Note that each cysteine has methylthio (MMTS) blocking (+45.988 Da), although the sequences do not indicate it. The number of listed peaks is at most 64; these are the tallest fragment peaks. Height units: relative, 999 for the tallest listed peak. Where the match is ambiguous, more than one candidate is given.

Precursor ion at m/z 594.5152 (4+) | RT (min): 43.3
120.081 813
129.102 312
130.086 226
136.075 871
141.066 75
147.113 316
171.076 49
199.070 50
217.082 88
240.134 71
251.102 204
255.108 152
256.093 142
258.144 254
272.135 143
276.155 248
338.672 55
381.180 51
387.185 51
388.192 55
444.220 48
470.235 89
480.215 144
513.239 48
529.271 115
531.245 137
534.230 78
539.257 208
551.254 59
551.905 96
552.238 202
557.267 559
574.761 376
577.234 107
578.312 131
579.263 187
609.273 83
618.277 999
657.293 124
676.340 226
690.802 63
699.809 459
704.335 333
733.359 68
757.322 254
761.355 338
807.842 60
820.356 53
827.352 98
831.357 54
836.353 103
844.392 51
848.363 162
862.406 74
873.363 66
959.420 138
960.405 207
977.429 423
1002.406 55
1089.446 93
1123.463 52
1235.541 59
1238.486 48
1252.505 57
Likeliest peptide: DRPTSFGTDYSSGRPGDSSEEK (secure)
Mods: none
Monoisotopic mass: 2374.0309 Da
Mass error: +0.3 ppm
Share of listed intensity explained: 85%
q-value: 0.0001
Stretches of unproven order: D1-R2, P3-T4, G13-R14, P15-D17, S18-E20
Peaks accounted for: {"147.113": "y1", "276.155": "y2", "579.263": "y5", "848.363": "y8", "531.245": "y10(2+)", "574.761": "y11(2+)", "1235.541": "y12", "618.277": "y12(2+)", "699.809": "y13(2+)", "757.322": "y14(2+)", "807.842": "y15(2+)", "836.353": "y16(2+)", "272.135": "b2", "470.235": "b4", "557.267": "b5", "704.335": "b6", "761.355": "b7", "381.180": "b7(2+)", "862.406": "b8", "977.429": "b9", "129.102": "y1-18", "130.086": "y1-17", "258.144": "y2-18", "387.185": "y3-18", "609.273": "y12-18(2+)", "690.802": "y13-18(2+)", "827.352": "y16-18(2+)", "255.108": "b2-17", "539.257": "b5-18", "844.392": "b8-18", "959.420": "b9-18", "960.405": "b9-17", "480.215": "b9-18(2+)", "1123.463": "b10-17", "529.271": "a5", "676.340": "a6", "733.359": "a7", "199.070": "int. TD-18", "217.082": "int. TD", "251.102": "int. YS", "388.192": "int. SSGR", "120.081": "Imm-F", "136.075": "Imm-Y"}

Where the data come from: Material from Marchantia polymorpha was analysed. The digestion used trypsin. Which instrument and fragmentation? Orbitrap Exploris 480 and HCD.